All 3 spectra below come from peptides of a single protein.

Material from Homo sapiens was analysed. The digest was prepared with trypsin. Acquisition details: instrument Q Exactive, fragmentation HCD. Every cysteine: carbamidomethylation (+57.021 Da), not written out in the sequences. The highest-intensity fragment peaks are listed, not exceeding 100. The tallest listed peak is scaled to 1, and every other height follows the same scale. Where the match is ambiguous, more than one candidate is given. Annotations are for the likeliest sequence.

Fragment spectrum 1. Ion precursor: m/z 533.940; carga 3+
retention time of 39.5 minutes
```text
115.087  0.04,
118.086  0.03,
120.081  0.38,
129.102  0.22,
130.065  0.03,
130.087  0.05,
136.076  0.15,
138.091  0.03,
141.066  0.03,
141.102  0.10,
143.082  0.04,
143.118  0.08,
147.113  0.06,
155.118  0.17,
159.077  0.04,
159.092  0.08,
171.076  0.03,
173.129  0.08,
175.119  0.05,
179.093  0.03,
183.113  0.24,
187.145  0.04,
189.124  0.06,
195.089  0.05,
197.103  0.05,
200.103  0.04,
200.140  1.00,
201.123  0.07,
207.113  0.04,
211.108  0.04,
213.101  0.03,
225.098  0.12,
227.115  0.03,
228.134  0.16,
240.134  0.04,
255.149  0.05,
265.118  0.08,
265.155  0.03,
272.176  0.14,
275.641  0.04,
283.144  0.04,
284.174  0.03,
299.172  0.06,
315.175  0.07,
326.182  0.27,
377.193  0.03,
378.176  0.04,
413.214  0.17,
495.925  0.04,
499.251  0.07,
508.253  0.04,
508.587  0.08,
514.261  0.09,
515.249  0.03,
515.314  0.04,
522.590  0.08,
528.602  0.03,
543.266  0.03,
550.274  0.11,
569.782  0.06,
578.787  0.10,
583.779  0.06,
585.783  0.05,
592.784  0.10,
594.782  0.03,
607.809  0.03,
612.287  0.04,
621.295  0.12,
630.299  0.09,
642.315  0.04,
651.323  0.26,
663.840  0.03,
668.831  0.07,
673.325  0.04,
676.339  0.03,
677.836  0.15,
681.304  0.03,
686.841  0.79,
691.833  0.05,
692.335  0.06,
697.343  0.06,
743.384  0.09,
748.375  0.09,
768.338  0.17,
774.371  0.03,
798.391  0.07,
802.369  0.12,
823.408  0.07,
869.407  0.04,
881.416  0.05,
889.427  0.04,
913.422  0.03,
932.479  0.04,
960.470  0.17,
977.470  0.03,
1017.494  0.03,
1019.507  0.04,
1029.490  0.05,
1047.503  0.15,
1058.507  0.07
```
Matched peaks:
- a2+, 200.140
- y12++, 686.841
- imm F, 120.081
- y3+, 326.182
- y11++, 651.323
- y4+, 413.214
- b2+, 228.134
- imm Y, 136.076
- y12-H2O++, 677.836
- int. HS, 225.098
- y5+, 550.274
- y13++, 743.384
- int. YT, 265.118
- y9+, 1058.507
- y7+, 798.391
- int. ASR, 315.175
- y2+, 189.124
- b3+, 299.172
- y6+, 697.343
- int. HG, 195.089
- int. HS-CO, 197.103
- b10-NH3++, 585.783
- y4++, 207.113
- y11-H2O++, 642.315
- y5++, 275.641
- y13+++, 495.925
- int. AS, 159.077
- b2-NH3+, 211.108
- y10++, 607.809
- int. AS-H2O, 141.066
Proposed sequence: NLASRPYTFHSHGI [high]

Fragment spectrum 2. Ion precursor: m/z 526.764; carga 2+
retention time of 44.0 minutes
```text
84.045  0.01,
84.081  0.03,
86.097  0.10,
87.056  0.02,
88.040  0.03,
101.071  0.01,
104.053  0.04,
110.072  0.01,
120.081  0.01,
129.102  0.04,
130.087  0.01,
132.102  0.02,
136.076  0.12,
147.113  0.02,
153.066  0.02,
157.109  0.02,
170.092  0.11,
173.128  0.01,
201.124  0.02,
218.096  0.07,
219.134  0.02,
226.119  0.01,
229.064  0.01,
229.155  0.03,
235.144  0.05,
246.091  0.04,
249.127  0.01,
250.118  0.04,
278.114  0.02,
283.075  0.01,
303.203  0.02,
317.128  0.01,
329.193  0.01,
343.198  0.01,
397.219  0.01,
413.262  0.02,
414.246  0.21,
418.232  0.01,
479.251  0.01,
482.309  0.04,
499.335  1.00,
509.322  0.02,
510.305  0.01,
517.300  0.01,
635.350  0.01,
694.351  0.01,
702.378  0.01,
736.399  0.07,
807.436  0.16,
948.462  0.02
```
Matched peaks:
- y7+, 807.436
- imm Y, 136.076
- imm L/I, 86.097
- a2+, 218.096
- y6+, 736.399
- imm M, 104.053
- b2+, 246.091
- y1+, 132.102
- a1+, 87.056
- y2+, 219.134
- y2-H2O+, 201.124
- b3+, 317.128
- y5+, 635.350
- int. ATR, 329.193
- b2-NH3+, 229.064
- y4+, 479.251
Proposed sequence: NMATRPYSI [high]

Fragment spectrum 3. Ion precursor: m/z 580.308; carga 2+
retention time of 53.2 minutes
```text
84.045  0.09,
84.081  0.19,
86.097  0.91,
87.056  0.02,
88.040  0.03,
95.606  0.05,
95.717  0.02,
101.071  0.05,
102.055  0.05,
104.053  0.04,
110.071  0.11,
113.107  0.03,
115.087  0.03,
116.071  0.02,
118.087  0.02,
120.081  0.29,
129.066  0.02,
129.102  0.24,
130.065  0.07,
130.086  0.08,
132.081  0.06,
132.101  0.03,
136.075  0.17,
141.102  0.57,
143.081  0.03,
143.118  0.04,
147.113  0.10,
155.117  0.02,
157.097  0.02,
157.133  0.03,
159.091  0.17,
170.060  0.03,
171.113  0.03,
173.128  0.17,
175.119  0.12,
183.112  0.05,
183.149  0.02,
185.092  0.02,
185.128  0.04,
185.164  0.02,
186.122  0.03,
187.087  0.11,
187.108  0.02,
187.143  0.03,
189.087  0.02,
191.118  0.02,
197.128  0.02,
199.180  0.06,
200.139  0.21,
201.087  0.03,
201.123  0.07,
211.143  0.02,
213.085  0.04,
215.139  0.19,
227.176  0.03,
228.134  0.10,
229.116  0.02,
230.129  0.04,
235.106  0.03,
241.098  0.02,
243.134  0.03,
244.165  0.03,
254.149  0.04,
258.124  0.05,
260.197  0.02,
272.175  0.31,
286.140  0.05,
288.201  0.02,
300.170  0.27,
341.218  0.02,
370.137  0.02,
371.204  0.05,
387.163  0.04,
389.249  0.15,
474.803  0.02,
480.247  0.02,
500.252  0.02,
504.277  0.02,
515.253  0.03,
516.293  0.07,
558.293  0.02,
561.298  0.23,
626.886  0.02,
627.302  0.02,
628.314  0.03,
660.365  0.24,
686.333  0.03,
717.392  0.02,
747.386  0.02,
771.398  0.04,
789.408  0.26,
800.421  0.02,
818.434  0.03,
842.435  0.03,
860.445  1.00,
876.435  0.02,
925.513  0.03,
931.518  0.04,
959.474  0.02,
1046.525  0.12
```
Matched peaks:
- y8+, 860.445
- imm L/I, 86.097
- a2+, 272.175
- b2+, 300.170
- y7+, 789.408
- y6+, 660.365
- int. VG-CO, 129.102
- y5+, 561.298
- int. TI, 215.139
- imm W, 159.091
- y3+, 389.249
- y9+, 1046.525
- y1+, 175.119
- imm E-H2O, 84.045
- int. EV-CO, 201.123
- b3+, 371.204
- imm E, 102.055
- int. WA, 258.124
- int. EVG, 286.140
- y7-H2O+, 771.398
- int. WAE, 387.163
- int. WA-CO, 230.129
- imm D, 88.040
- int. TI-CO, 187.143
- y9-NH3++, 515.253
- int. AE, 201.087
- y8-H2O+, 842.435
- int. VG, 157.097
- b4+, 500.252
- int. EV, 229.116
- y4+, 504.277
- y2+, 288.201
- int. TI-H2O, 197.128
Proposed sequence: IWAEVGDTIR [high]

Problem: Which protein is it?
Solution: Ceruloplasmin (CP, P00450).

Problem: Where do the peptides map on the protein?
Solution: NLASRPYTFHSHGI (111-124), IWAEVGDTIR (453-462), NMATRPYSI (826-834).

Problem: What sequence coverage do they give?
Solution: Of 1065 residues, they cover 33 (3%).